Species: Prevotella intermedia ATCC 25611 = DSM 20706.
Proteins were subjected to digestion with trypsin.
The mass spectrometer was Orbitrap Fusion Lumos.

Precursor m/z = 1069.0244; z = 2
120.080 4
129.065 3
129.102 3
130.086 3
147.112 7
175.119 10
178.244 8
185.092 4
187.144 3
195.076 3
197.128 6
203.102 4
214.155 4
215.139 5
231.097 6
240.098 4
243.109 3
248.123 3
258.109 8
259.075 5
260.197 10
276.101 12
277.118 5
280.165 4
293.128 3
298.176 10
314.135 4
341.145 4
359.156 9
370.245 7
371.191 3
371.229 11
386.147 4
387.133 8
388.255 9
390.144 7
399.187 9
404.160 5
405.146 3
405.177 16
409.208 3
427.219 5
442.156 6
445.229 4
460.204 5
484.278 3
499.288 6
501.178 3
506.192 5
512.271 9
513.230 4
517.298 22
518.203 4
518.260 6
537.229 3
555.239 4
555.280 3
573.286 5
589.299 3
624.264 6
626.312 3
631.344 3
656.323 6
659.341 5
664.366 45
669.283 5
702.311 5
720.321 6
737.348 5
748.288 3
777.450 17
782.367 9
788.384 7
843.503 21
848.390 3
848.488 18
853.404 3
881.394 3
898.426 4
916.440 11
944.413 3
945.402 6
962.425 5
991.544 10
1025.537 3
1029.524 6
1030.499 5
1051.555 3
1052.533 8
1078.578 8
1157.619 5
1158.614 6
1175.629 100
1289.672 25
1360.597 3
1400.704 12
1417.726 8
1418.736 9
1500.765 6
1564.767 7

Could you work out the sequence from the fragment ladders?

The precursor at m/z 1069.0244 with charge 2+ has a neutral mass of 2136.034 Da.

y series, read from the C-terminus, beginning at water plus a proton (19.018):
y1 147.112: +128.094 = K
y2 260.197: +113.085 = L/I
y3 388.255: +128.058 = Q
y4 517.298: +129.043 = E
y5 664.366: +147.068 = F
y6 777.450: +113.084 = L/I
y7 848.488: +71.038 = A
y8 991.544: +143.056 = E(+14.02)
y9 1078.578: +87.034 = S
y10 1175.629: +97.051 = P
y11 1289.672: +114.043 = N
y12 1417.726: +128.054 = Q
y13 1564.767: +147.041 = M(+15.99)
Between the last y ion and the whole peptide (MH+): 572.27 = an unassigned stretch

The b ladder begins at 1.007 (a proton) and is read from the N-terminus:
b2 215.139: +214.132 = tentatively L/I + T, order unknown
b4 445.229: +230.090 = tentatively E + T, or M + V, order unknown
b5 573.286: +128.057 = Q
b6 720.321: +147.035 = M(+15.99)
b8 962.425: +242.104 = tentatively N + Q, order unknown
b ion 1360.597: +398.172 = an unassigned stretch

Reading, N- to C-terminus: [214.132 Da][230.090 Da]QM[+15.9949]QNPSE[+14.0157]ALFEQLK (unresolved stretches are given as masses). Mass does not tell L from I, so L stands for either.

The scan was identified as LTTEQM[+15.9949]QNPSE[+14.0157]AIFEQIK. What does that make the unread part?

214.132: LT, 214.132 by calculation
230.090: TE, 230.090 by calculation
Peptide mass: 2136.041 Da (calculated).

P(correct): 90%
Assigned peaks:
120.080 → Imm-F
129.102 → y1-18
130.086 → y1-17
147.112 → y1
185.092 → int PS
187.144 → a2
197.128 → b2-18
203.102 → int TT
215.139 → b2
231.097 → int TE
240.098 → int EQ-18
243.109 → int QN
258.109 → int EQ
260.197 → y2
276.101 → int QM[+15.9949]
277.118 → int FE
298.176 → b3-18
341.145 → int TEQ-18
359.156 → int TEQ
370.245 → y3-18
371.191 → int EQI
371.229 → y3-17
387.133 → int EQM[+15.9949]-18
388.255 → y3
390.144 → int M[+15.9949]QN
399.187 → int PSE[+14.0157]A
404.160 → int QM[+15.9949]Q
405.146 → int EQM[+15.9949]
405.177 → int FEQ
427.219 → b4-18
445.229 → b4
460.204 → int TTEQ
499.288 → y4-18
506.192 → int TEQM[+15.9949]
512.271 → int PSE[+14.0157]AI
517.298 → y4
518.203 → int QM[+15.9949]QN
518.260 → int IFEQ
555.280 → b5-18
573.286 → b5
656.323 → b6-64
659.341 → int PSE[+14.0157]AIF
664.366 → y5
702.311 → b6-18
720.321 → b6
777.450 → y6
848.488 → y7
898.426 → b8-64
944.413 → b8-18
945.402 → b8-17
962.425 → b8
991.544 → y8
1078.578 → y9
1157.619 → y10-18
1158.614 → y10-18 M+1
1175.629 → y10
1289.672 → y11
1360.597 → b12
1400.704 → y12-17
1417.726 → y12
1418.736 → y12 M+1
1500.765 → y13-64
1564.767 → y13